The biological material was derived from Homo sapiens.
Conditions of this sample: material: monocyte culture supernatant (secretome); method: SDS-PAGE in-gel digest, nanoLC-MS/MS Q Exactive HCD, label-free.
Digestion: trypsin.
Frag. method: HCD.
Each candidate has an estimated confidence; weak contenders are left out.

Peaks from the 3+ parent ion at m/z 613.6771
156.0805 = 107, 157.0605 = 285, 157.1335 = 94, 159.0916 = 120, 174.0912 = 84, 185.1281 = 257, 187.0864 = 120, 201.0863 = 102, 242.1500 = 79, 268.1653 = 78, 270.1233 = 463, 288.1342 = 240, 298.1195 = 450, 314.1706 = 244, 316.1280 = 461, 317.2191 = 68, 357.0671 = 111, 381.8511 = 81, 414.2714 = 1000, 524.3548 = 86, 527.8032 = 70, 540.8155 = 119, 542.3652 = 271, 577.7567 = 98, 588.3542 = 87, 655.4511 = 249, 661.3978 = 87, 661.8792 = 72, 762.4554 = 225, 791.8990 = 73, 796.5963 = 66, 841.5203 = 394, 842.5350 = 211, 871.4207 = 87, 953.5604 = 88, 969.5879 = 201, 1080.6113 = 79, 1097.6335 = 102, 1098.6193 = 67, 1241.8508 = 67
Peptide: (+42.01)-SWLAELQQWLKPGLK
Probability correct: 0.99
Other contenders: -
Modifications: acetylation on the N-terminus
Chemical formula: C88H135N21O22
Protein match: Monocyte differentiation antigen CD14 (CD14, P08571)
Position in protein: 159-173
Species: Homo sapiens
Precursor neutral mass: 1838.009 Da
Stretches of unproven order: S1-W2, L3-L6, G13-K15
Ions assigned: 157.13 (LA-CO internal), 159.09 (imm(W)), 185.13 (LA internal), 201.09 (AE internal), 242.15 (LQ internal), 268.17 (PGL internal), 288.13 (a2), 298.12 (b2-H2O), 314.17 (LAE internal), 316.13 (b2), 317.22 (y3), 414.27 (y4), 540.82 (y9-NH3++), 542.37 (y5), 655.45 (y6), 661.88 (y11-NH3++), 762.46 (y13++), 841.52 (y7), 969.59 (y8), 1080.61 (y9-NH3), 1097.63 (y9)